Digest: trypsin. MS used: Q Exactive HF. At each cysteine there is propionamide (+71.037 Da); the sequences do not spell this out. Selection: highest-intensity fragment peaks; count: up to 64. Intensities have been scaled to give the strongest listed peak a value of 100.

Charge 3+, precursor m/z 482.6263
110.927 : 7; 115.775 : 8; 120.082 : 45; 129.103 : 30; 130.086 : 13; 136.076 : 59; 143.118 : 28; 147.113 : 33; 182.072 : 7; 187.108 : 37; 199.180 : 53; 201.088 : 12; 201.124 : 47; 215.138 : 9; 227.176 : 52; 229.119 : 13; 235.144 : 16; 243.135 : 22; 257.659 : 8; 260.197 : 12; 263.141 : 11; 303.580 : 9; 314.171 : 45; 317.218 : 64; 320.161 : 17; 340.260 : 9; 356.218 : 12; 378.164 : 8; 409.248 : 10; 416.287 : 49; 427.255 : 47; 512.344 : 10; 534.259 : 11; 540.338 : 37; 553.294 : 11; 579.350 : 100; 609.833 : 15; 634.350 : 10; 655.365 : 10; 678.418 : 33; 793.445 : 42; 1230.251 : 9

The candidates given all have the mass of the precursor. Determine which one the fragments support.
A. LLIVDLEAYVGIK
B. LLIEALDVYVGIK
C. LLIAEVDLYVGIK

LLIEALDVYVGIK, labeled B.

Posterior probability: 99%
Assigned peaks: 129.103 = y1-H2O; 130.086 = y1-NH3; 136.076 = imm(Y); 147.113 = y1; 199.180 = a2; 201.088 = EA internal; 201.124 = LD-CO internal; 215.138 = IE-CO internal; 227.176 = b2; 229.119 = LD internal; 235.144 = VY-CO internal; 243.135 = IE internal; 260.197 = y2; 263.141 = VY internal; 314.171 = IEA internal; 317.218 = y3; 320.161 = YVG internal; 340.260 = b3; 356.218 = LIE internal; 378.164 = DVY internal; 416.287 = y4; 427.255 = LIEA internal; 512.344 = a5; 540.338 = b5; 579.350 = y5; 678.418 = y6; 793.445 = y7